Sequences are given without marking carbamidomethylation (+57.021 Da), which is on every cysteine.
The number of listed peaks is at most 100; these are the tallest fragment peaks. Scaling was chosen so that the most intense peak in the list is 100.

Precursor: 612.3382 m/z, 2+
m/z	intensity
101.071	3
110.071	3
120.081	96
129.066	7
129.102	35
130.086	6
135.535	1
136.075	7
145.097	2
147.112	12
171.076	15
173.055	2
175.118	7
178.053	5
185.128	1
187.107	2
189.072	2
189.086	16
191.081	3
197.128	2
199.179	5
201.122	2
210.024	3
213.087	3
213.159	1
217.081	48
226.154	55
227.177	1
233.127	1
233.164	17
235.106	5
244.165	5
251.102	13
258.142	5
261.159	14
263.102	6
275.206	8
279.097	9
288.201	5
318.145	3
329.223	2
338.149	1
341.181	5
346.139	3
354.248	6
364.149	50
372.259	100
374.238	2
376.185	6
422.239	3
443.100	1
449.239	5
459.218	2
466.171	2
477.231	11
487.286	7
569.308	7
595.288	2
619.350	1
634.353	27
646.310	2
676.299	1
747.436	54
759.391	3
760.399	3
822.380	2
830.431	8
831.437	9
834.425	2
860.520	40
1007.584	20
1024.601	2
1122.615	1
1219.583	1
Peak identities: 147.112 y1 +K, 275.206 y2 +K, 372.259 y3 +P, 487.286 y4 +D, 634.353 y5 +F, 747.436 y6 +I, 860.520 y7 +L, 1007.584 y8 +F, 1122.615 y9 +D, 217.081 b2 +TD, 364.149 b3 +F, 477.231 b4 +L, 129.102 y1-18, 130.086 y1-17, 354.248 y3-18, 346.139 b3-18, 459.218 b4-18, 189.086 a2, 449.239 a4, 213.087 internal-DP, 226.154 internal-PK, 233.164 internal-FL-28, 235.106 internal-DF-28, 261.159 internal-FL, 263.102 internal-DF, 341.181 internal-DPK, 376.185 internal-DFL, 120.081 imm. F
First choice: TDFLIFDPKK (99%)
Formula: C59H90N12O16; Monoisotopic mass: 1222.6598 Da; Bond coverage: 9 of 9; Neutral mass: 1222.662 Da; Order not shown by the fragments: none

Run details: The material is from Homo sapiens. Experimental condition: strain: peripheral blood mononuclear cells; material: whole cell lysate; extract: affinity pull-down on immobilised UNC0965 (biotinylated UNC0638). Enzyme: trypsin. Acquired on Q Exactive. Multiply charged fragments may be listed at their singly charged m/z, since the data were charge-deconvoluted.